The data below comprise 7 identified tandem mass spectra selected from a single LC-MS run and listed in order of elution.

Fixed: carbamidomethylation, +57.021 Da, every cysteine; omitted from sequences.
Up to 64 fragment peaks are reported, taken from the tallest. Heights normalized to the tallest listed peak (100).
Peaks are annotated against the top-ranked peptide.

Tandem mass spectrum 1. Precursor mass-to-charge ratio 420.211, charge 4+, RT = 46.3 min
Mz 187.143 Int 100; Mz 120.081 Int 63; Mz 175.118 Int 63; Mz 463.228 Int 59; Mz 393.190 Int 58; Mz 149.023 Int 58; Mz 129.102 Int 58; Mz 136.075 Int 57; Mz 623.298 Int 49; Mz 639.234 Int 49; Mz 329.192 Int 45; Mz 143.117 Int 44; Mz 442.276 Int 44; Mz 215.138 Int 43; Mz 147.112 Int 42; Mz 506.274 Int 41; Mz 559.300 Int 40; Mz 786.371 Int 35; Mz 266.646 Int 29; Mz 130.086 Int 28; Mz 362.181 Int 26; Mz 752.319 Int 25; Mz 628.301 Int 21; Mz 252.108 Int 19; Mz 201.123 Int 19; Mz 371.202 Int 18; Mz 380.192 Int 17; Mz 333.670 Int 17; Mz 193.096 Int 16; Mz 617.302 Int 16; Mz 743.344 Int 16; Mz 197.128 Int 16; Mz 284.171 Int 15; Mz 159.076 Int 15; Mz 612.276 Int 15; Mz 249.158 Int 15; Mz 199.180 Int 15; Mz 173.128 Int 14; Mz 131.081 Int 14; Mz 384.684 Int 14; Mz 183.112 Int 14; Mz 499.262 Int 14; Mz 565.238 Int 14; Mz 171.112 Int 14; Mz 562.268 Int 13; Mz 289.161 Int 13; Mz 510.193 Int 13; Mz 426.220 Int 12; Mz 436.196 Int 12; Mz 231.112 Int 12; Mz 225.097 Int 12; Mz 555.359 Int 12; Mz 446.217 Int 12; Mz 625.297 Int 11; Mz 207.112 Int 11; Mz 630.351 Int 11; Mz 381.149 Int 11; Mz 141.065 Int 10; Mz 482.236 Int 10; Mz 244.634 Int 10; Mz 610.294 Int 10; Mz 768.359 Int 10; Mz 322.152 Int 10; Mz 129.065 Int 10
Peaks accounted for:
147.112	y1 +K
284.171	y2 +H
371.202	y3 +S
499.262	y4 +Q
628.301	y5 +E
786.371	y7 +GT
380.192	b3 +ELH
129.102	y1-H2O
130.086	y1-NH3
482.236	y4-NH3
610.294	y5-H2O
768.359	y7-H2O
384.684	y7-H2O^2
362.181	b3-H2O
463.228	b4-H2O
617.302	b6-H2O
215.138	a2
393.190	internal HTPG
First choice: ELHTPGSGLGTEQSHK (0.90)
Formula: C70H112N22O26
Protein match: Potassium channel tetramerization domain containing 17 (kctd17, A0A671UIP0)
Protein's organism: Sparus aurata

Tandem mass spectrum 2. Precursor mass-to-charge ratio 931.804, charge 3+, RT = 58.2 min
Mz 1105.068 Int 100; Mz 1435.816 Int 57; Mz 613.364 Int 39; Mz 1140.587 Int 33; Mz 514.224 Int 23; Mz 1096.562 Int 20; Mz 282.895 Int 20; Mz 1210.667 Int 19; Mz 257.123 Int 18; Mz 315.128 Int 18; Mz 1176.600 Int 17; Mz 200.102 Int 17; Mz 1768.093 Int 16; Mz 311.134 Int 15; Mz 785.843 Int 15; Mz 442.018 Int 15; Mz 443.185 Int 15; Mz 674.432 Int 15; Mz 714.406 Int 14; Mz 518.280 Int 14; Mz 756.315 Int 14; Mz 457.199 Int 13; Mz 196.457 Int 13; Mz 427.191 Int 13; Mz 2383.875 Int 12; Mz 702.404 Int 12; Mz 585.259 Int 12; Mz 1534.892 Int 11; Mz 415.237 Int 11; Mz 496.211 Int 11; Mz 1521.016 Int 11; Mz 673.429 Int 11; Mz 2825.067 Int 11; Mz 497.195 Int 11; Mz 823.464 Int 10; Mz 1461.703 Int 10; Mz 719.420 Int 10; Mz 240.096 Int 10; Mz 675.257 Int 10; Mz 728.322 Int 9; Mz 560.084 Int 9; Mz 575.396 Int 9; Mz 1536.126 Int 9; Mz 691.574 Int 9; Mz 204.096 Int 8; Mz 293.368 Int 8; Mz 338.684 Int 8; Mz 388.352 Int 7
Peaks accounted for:
613.364	y6
714.406	y7 +T
1210.667	y12
1435.816	y14 +PK
1534.892	y15 +V
1105.068	y22^2
1140.587	y23^2 +A
315.128	b3 +DAQ
443.185	b4 +Q
514.224	b5 +A
585.259	b6 +A
1096.562	y22-NH3^2
496.211	b5-H2O
497.195	b5-NH3
200.102	internal AQ
257.123	internal QQ
First choice: DAQQAAPSSDSNSVPKPTAQVTPAGLQK (0.90)
Formula: C117H193N35O44
Protein match: Embryonal Fyn-associated substrate (efs, A0A671UR42)
Protein's organism: Sparus aurata

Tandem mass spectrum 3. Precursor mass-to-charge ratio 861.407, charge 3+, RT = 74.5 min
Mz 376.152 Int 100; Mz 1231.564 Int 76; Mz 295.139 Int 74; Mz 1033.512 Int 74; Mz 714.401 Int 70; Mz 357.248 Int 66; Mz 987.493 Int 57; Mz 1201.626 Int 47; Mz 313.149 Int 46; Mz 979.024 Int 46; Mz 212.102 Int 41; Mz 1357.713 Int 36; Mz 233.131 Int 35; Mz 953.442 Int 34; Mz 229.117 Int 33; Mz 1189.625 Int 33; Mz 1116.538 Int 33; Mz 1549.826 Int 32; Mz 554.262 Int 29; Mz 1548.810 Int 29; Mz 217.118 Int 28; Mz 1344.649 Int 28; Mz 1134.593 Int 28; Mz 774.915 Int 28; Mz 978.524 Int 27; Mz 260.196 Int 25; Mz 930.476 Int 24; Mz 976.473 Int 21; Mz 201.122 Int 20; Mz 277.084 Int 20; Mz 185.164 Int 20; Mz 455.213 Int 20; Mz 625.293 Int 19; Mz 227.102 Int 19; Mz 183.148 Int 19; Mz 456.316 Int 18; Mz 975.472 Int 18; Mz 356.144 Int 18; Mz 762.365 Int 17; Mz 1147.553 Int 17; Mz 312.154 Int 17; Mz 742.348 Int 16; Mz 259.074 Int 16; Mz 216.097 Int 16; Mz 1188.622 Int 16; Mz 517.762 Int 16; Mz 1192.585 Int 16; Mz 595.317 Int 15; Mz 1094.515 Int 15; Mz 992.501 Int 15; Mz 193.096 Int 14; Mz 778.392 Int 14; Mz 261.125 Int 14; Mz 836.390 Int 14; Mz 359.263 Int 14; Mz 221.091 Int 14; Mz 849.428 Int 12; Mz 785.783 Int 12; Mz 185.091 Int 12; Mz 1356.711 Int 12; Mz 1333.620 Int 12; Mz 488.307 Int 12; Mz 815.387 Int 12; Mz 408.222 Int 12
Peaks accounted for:
778.392	y8
849.428	y9 +A
1033.512	y11 +PS
1147.553	y12 +N
1333.620	y14 +GE
815.387	y18^2
742.348	b8
953.442	b10 +PN
First choice: APTAGASWPNPGAAGENPSAATTAASEK (0.90)
Formula: C109H168N32O41
Protein match: Rho GTPase-activating protein 10 (ARHGAP10, A0A671UTK1)
Protein's organism: Sparus aurata
Likely interfering peptide: VEM[+15.9949]IDEGSEPEEVIK/2 at m/z 860.40, with b2 229.117, y2 260.196, y3 359.263, b3 376.152, y4 488.307, y6 714.401, y8 930.476, y9 987.493, y10 1116.538, y11 1231.564, y12 1344.649

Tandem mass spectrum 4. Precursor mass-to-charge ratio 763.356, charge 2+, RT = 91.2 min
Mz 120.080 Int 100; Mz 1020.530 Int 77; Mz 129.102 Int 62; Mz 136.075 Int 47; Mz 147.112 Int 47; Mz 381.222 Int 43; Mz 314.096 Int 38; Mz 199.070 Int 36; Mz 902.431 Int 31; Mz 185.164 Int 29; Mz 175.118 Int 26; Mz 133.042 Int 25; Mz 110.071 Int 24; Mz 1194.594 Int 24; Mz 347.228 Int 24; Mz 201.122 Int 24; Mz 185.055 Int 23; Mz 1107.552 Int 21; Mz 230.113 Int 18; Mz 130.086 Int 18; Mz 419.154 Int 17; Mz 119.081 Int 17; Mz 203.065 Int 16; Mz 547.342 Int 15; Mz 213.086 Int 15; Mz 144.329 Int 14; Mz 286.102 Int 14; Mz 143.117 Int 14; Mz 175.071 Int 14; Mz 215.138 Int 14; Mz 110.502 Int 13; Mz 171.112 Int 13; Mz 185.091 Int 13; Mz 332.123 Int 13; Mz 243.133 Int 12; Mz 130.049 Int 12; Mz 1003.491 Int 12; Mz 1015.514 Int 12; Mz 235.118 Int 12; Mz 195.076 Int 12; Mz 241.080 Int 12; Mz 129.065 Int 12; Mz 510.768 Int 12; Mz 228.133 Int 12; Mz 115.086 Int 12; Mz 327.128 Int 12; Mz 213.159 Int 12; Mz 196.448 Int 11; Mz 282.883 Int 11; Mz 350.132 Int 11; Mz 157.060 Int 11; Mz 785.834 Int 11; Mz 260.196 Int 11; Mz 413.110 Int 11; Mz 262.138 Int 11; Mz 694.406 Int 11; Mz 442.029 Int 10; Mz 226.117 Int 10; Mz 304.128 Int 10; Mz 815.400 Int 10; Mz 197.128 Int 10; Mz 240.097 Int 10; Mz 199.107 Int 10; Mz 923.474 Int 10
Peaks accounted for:
147.112	y1 +K
260.196	y2 +L
347.228	y3 +S
547.342	y5 +SI
694.406	y6 +F
923.474	y8 +ND
1020.530	y9 +P
510.768	y9^2
1107.552	y10 +S
1194.594	y11 +S
203.065	b2 +DS
129.102	y1-H2O
130.086	y1-NH3
185.055	b2-H2O
314.096	b3-H2O
175.071	a2
327.128	internal PND
332.123	internal DFS-H2O
350.132	internal DFS
120.080	imm. F
First choice: DSESSPNDFSISLK (0.99)
Formula: C64H100N16O27
Protein match: Cytoplasmic protein (NCK1, A0A671XUY0)
Protein's organism: Sparus aurata

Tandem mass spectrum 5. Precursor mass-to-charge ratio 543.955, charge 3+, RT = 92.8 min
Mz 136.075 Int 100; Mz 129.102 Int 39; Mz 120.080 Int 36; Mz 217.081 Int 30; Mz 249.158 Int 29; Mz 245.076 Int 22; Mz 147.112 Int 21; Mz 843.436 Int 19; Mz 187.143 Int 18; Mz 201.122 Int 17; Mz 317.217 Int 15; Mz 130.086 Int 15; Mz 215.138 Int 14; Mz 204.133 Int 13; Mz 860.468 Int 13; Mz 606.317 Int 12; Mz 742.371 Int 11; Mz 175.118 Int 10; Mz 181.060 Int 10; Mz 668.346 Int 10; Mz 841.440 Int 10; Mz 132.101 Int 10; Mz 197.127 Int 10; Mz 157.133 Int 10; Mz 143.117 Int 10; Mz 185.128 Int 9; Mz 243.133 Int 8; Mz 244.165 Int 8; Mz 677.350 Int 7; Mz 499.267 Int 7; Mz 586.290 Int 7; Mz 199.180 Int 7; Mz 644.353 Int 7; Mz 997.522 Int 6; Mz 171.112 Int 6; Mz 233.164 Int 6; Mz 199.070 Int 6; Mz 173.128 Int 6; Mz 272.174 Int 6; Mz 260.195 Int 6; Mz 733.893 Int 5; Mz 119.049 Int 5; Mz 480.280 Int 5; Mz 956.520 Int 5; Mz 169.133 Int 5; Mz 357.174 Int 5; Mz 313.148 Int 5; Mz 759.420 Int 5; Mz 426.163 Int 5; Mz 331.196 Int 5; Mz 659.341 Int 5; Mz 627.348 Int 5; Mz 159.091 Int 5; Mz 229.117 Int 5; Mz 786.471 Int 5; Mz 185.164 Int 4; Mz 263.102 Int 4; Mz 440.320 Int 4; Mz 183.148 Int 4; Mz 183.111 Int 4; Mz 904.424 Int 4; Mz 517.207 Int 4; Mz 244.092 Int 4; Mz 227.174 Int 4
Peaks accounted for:
147.112	y1 +K
260.195	y2 +L
317.217	y3 +G
759.420	y7
860.468	y8 +T
997.522	y9 +H
499.267	y9^2
677.350	y12^2 +ENL
733.893	y13^2 +L
742.371	b13^2
129.102	y1-H2O
130.086	y1-NH3
843.436	y8-NH3
668.346	y12-H2O^2
249.158	a2
357.174	internal LEN
136.075	imm. Y
First choice: YLENLHTEALEGLK (0.99)
Formula: C73H116N18O24
Protein match: Proteoglycan 4-like (LOC115566136, A0A671XEP0)
Protein's organism: Sparus aurata

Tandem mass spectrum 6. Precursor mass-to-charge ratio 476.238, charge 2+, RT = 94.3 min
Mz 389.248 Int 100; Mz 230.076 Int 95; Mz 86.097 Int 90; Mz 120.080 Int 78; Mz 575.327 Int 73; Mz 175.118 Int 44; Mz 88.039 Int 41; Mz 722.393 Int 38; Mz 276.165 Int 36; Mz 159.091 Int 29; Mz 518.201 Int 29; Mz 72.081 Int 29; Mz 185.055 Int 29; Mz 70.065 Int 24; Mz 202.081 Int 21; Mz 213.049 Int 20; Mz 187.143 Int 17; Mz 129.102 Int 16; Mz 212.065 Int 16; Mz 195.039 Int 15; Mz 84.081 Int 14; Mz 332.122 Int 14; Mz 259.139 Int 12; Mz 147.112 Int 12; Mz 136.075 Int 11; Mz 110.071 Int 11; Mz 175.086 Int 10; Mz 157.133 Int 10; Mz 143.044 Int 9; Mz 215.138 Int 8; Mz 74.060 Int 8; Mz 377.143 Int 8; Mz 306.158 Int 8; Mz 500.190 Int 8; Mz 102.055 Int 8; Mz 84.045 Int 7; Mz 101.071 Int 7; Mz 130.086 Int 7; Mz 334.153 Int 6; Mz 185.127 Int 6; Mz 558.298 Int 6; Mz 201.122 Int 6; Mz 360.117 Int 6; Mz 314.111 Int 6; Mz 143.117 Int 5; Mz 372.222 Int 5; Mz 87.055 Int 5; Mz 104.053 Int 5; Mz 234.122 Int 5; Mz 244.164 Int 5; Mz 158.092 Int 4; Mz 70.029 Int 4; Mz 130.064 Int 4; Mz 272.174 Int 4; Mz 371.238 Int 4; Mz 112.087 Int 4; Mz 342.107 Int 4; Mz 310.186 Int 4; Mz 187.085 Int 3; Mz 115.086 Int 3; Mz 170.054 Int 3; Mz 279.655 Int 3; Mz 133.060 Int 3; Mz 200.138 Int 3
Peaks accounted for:
175.118	y1 +R
276.165	y2 +T
389.248	y3 +L
575.327	y4 +W
722.393	y5 +F
230.076	b2 +DN
377.143	b3 +F
158.092	y1-NH3
259.139	y2-NH3
371.238	y3-H2O
372.222	y3-NH3
558.298	y4-NH3
279.655	y4-NH3^2
212.065	b2-H2O
213.049	b2-NH3
360.117	b3-NH3
88.039	a1
202.081	a2
187.143	internal LT-CO
215.138	internal LT
306.158	internal FW-CO
334.153	internal FW
74.060	imm. T
86.097	imm. L/I
87.055	imm. N
112.087	imm. R-NH3
120.080	imm. F
159.091	imm. W
First choice: DNFWLTR (0.99)
Formula: C44H62N12O12
Protein match: Actin-related protein 2 (ACTR2, A0A671X791)
Protein's organism: Sparus aurata

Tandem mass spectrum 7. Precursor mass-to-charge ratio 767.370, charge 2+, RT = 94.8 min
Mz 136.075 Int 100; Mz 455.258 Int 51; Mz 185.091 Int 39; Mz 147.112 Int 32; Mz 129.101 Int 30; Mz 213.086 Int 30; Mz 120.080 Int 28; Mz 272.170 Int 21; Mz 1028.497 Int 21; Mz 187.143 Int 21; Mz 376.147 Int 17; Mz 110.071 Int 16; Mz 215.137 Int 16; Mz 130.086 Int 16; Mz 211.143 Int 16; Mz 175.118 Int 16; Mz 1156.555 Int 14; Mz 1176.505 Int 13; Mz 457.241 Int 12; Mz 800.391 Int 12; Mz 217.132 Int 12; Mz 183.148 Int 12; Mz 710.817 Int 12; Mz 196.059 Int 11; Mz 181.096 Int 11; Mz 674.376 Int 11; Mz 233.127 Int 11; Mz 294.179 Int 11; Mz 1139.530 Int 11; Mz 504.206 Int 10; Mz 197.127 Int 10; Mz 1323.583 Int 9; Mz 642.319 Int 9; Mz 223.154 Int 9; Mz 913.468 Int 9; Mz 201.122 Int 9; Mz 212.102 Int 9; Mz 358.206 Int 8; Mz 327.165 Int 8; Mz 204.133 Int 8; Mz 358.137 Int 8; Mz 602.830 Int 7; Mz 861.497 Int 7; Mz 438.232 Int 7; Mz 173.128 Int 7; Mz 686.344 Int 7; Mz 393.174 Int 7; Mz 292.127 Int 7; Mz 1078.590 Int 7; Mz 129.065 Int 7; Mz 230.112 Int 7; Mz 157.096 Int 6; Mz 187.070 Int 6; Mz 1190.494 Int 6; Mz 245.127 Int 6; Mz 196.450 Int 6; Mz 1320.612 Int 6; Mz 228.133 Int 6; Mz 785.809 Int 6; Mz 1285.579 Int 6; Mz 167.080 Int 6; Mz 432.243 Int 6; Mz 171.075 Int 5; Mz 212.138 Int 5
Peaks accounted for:
147.112	y1 +K
455.258	y4 +PPN
1323.583	y12
710.817	y13^2 +P
211.143	b2 +LP
358.206	b3 +F
1176.505	b11
129.101	y1-H2O
130.086	y1-NH3
438.232	y4-NH3
183.148	a2
120.080	imm. F
First choice: LPFSDDEFGAPPNK (0.90)
Formula: C70H100N16O23
Protein match: Grainyhead-like transcription factor 1 (GRHL1, A0A671YQB3)
Protein's organism: Sparus aurata

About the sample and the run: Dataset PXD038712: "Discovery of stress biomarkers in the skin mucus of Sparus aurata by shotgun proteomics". The biological source of the sample is Sparus aurata. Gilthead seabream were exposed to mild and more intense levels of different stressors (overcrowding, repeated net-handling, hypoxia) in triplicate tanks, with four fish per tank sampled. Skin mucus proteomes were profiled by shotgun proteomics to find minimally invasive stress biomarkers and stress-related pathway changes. Conditions of this sample: material: skin mucus; treatment: repeated net-handling. Cleaved with trypsin. The instrument in this experiment was Q Exactive.